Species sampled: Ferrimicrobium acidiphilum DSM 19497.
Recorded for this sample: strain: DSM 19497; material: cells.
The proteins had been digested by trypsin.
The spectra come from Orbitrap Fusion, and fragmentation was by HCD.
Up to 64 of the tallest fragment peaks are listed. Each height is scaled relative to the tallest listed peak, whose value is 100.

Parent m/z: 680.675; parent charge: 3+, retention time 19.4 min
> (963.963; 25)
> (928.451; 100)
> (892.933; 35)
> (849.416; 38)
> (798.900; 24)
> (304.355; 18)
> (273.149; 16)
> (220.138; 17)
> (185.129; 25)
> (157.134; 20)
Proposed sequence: LAASTTESTSASHVSQGHLR (probable)
Monoisotopic mass: 2039.0032 Da
Intensity explained: 84%
Backbone bonds with an ion: 5 of 19
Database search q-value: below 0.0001
Source protein: Cobyric acid synthase (cobQ2, A0A0D8FTU4)
Organism: Ferrimicrobium acidiphilum
Stretches of unproven order: T6-R20
Annotation:
ion	m/z
y15^2	798.90
y16^2	849.42
y17^2	892.93
y18^2	928.45
y19^2	963.96
b2	185.13
a2	157.13